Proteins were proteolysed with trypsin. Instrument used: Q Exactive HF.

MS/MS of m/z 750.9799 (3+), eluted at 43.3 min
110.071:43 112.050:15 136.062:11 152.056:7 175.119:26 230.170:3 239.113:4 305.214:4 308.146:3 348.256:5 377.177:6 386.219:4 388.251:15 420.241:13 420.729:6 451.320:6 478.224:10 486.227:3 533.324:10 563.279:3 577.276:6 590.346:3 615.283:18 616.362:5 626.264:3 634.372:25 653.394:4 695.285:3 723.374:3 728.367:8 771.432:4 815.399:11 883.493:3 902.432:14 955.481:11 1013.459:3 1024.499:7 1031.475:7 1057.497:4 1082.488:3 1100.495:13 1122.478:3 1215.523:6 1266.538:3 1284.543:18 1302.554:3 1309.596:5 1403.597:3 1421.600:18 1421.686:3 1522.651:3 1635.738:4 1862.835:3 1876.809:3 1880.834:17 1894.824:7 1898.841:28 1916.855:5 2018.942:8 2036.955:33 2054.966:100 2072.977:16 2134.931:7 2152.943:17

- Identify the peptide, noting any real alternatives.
  [TMTpro]-DLTHS[Phospho]DS[Phospho]ESSLHTSDR
Assignment confidence: 0.99

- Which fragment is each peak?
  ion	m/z
Imm-H	110.071
y1	175.119
intact tag	305.214
y5^2+	308.146
y3	377.177
b4^2+	386.219
b1	420.241
b5-H3PO4^2+	420.729
y4	478.224
b2	533.324
y5	615.283
b3-H2O	616.362
b8-H3PO4^2+	626.264
b3	634.372
y6	728.367
b4	771.432
y7	815.399
y8	902.432
b6-H3PO4	955.481
y9-H2O	1013.459
y9	1031.475
y10-H3PO4	1100.495
b7-H3PO4	1122.478
y11-H3PO4	1215.523

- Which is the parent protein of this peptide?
  Stromal interaction molecule 1 (Stim1, P84903), residues 515 to 530 (other genes whose proteins hold it: 1).

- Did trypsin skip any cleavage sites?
  The peptide contains none.

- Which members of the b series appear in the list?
  b1, b2, b3 and b4.

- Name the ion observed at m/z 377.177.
  m/z 377.177 = y3; the last 3 residues (SDR), charge 1+.